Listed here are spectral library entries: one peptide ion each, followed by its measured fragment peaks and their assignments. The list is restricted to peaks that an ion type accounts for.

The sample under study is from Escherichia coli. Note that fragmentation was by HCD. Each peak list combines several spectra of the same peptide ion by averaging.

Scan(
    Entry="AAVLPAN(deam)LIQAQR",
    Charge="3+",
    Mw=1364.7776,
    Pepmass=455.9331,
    peaks={115.085: (0.19, "a2"), 141.100: (0.17, "internal PA-CO"), 143.080: (0.17, "b2"), 158.092: (0.07, "y1-NH3"), 169.095: (0.21, "internal PA"), 175.117: (0.32, "y1"), 185.163: (0.11, "internal VL-CO"), 201.121: (0.17, "internal N(deam)L-CO"), 211.142: (0.05, "internal LP"), 213.159: (0.07, "internal VL"), 229.118: (0.13, "internal N(deam)L"), 242.147: (0.56, "b3"), 282.181: (0.05, "internal LPA"), 284.122: (0.27, "internal PAN(deam)"), 286.148: (0.08, "y2-NH3"), 303.174: (0.15, "y2"), 310.207: (0.07, "internal VLP"), 327.237: (0.10, "a4"), 355.231: (0.16, "b4"), 374.211: (0.43, "y3"), 413.234: (0.10, "internal AN(deam)LI"), 484.260: (0.12, "y4-H2O"), 485.243: (0.16, "y4-NH3"), 502.268: (1.00, "y4"), 506.278: (0.39, "y9^2"), 615.352: (0.67, "y5"), 638.347: (0.11, "b7"), 728.437: (0.19, "y6"), 843.458: (0.32, "y7"), 914.494: (0.29, "y8")}
)
Assignment confidence: high